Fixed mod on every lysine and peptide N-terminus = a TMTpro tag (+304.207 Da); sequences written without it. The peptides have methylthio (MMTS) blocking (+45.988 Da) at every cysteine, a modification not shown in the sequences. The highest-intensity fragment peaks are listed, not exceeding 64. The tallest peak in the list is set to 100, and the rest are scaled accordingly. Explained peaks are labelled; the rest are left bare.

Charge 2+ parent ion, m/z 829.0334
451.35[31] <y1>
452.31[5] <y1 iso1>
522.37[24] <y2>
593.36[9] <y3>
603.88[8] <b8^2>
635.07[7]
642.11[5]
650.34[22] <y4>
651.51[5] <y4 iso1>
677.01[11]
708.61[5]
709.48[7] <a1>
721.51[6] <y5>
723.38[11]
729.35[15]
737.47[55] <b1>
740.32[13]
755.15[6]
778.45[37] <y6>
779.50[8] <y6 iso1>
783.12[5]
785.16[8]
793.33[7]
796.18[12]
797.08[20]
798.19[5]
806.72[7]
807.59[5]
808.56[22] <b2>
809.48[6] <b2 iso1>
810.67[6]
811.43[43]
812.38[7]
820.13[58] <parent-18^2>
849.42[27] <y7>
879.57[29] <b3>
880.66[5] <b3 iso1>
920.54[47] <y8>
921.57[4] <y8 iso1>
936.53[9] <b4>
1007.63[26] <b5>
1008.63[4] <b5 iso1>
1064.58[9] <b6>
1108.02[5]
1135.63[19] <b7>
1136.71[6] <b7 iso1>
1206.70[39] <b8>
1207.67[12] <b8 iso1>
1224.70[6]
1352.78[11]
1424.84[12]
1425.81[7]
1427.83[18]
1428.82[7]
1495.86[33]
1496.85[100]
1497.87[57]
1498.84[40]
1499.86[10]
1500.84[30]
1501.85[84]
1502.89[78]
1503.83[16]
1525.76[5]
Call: KAAGAGAAK
Match probability: 99%
PTMs: only the fixed ones
Molecular formula: C55[13C]21H132N14[15N]6O19
Share of listed intensity explained: 43%
Bonds covered: 8 of 8
From protein: Histone H1.5 (H1-5, P16401)
Residues: 27-35
Organism: Homo sapiens
Measured neutral mass: 1656.052 Da

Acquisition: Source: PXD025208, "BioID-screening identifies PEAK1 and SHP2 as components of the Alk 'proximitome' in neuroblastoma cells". Origin (species): Homo sapiens. Sample details: strain: neuroblastoma cell line expressing inducible ALK-BirA*; material: cells; extract: streptavidin pull-down of biotinylated proteins. The digest was prepared with trypsin. Acquired on Orbitrap Fusion Lumos with CID. Expect fragment mass errors of up to 0.5 m/z.